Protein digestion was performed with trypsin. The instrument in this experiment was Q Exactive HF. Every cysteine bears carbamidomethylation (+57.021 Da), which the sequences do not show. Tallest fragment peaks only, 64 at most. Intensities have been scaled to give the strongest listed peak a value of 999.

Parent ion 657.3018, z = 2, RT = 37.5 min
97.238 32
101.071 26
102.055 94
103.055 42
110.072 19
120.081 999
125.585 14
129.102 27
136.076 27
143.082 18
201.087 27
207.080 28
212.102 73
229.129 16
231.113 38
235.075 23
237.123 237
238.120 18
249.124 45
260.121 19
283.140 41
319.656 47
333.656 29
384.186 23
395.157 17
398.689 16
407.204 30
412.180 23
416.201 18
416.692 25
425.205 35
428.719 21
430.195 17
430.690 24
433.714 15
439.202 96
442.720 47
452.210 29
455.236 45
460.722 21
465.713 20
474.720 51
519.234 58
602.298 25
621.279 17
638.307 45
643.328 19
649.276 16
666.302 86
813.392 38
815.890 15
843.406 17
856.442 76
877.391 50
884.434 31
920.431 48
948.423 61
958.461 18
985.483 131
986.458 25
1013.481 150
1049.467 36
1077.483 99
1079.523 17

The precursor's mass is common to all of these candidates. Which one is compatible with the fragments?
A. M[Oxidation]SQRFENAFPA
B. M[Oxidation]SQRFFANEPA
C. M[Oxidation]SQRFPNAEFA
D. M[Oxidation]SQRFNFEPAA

C, namely M[Oxidation]SQRFPNAEFA.

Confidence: secure, 98%
Peak identities: imm. Q = 101.071; imm. E = 102.055; imm. F = 120.081; AE internal = 201.087; a2 = 207.080; PN internal = 212.102; b2 = 235.075; y2 = 237.123; PNA internal = 283.140; b5++ = 333.656; PNAE internal = 412.180; b7-H2O++ = 430.195; b7-NH3++ = 430.690; b7++ = 439.202; b4-CH4SO = 455.236; b8-H2O++ = 465.713; b8++ = 474.720; b4 = 519.234; a5 = 638.307; b5-NH3 = 649.276; b5 = 666.302; b7 = 877.391; b8-CH4SO = 884.434; b8 = 948.423; b9-CH4SO = 1013.481; b9 = 1077.483; y9 = 1079.523